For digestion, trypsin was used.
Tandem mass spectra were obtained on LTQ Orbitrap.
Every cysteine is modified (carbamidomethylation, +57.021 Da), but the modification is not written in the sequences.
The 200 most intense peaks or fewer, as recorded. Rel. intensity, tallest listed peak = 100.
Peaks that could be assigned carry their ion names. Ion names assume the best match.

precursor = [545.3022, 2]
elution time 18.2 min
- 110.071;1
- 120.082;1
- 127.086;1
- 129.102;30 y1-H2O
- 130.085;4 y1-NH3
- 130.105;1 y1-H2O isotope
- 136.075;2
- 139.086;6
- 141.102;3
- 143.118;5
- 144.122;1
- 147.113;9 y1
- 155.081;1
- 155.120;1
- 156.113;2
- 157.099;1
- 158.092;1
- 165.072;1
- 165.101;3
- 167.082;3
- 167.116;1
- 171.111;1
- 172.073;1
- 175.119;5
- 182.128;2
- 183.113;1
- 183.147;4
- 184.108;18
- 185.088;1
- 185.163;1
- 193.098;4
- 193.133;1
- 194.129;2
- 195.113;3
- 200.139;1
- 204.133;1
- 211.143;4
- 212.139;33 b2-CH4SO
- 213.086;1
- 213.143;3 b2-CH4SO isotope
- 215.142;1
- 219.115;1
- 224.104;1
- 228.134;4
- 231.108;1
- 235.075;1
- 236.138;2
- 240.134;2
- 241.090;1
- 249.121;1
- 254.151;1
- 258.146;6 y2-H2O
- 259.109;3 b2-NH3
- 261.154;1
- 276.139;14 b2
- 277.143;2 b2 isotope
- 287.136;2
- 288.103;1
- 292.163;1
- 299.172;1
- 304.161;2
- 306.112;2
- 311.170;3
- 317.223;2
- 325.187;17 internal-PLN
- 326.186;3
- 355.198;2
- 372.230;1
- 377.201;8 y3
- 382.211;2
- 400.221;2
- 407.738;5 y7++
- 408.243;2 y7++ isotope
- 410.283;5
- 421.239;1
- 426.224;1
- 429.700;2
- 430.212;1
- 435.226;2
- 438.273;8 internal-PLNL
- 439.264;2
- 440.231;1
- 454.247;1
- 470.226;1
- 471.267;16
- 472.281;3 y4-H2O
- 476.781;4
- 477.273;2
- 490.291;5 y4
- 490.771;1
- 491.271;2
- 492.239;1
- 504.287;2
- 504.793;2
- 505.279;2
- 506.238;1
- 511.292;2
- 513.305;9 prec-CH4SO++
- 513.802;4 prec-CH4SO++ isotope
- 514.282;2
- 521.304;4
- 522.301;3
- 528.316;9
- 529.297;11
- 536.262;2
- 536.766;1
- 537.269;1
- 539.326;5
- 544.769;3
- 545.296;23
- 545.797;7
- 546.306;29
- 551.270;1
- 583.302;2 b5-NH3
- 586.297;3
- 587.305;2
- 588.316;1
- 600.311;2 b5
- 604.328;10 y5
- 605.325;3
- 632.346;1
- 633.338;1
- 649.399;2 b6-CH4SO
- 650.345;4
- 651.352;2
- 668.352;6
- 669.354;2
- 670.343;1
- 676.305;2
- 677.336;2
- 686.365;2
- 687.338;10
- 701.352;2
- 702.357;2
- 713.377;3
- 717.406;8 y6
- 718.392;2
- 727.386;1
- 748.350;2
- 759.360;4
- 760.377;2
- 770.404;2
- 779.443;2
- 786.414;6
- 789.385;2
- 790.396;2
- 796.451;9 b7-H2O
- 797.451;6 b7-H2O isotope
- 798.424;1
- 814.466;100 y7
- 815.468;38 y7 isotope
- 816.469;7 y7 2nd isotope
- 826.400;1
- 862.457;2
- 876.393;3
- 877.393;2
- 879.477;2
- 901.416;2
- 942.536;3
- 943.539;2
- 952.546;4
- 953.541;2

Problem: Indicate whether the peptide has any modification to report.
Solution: Yes, this peptide has oxidation on M1.

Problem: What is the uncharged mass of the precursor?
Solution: 1088.590 Da = 2 × (m/z − 1.00728).

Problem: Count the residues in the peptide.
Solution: Peptide length = 9 residues.

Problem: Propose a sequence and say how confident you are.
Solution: M[+15.9949]KPLNLTEK
Conf.: 99%